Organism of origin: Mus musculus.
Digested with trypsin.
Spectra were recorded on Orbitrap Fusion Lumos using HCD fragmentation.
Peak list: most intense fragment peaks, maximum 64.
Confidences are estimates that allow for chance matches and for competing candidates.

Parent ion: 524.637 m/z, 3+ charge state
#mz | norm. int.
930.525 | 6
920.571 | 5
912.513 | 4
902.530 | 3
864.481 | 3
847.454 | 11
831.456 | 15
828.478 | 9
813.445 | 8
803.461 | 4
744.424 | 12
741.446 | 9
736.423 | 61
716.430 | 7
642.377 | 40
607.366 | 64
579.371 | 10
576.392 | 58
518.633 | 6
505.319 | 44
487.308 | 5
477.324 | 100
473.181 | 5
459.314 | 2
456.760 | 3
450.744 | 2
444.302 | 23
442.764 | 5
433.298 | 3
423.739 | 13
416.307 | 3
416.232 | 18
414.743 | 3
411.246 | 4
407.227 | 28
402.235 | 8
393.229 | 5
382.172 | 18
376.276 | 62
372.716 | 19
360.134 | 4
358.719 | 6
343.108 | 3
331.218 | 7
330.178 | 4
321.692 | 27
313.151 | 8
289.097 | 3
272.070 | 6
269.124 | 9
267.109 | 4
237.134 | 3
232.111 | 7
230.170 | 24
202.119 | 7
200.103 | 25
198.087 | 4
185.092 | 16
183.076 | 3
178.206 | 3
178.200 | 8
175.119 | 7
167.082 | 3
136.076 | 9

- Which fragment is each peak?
  y1 +K(+229.16) 376.28; y2 +E 505.32; y3 +H 642.38; y3^2+ 321.69; y4 +V 741.45; y5 +S 828.48; y5^2+ 414.74; b1 +(+229.16)-T 331.22; b2 +L 444.30; b3 +Y 607.37; b4 +H 744.42; b4^2+ 372.72; b5 +S 831.46; b5^2+ 416.23; b6 +V 930.53; y2-H2O 487.31; b5-H2O 813.45; b5-H2O^2+ 407.23; b6-H2O 912.51; b6-H2O^2+ 456.76; a2 416.31; a3 579.37; a4 716.43; a5 803.46; a6 902.53; p-H2O^3+ 518.63; VH internal 237.13; HE internal 267.11; immonium Y 136.08; whole tag 230.17

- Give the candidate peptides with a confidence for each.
  1. (+229.16)-TLYHSVHEK(+229.16) (confidence 99%)

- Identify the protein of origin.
  Persulfide dioxygenase ETHE1, mitochondrial (Ethe1, Q9DCM0), residues 173 to 181.

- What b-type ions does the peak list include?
  b1, b2, b3, b4, b5 and b6.

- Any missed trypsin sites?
  Zero missed sites.

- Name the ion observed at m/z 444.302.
  The ion observed at m/z 444.302 is b2. It represents the first 2 residues (TL), charge 1+.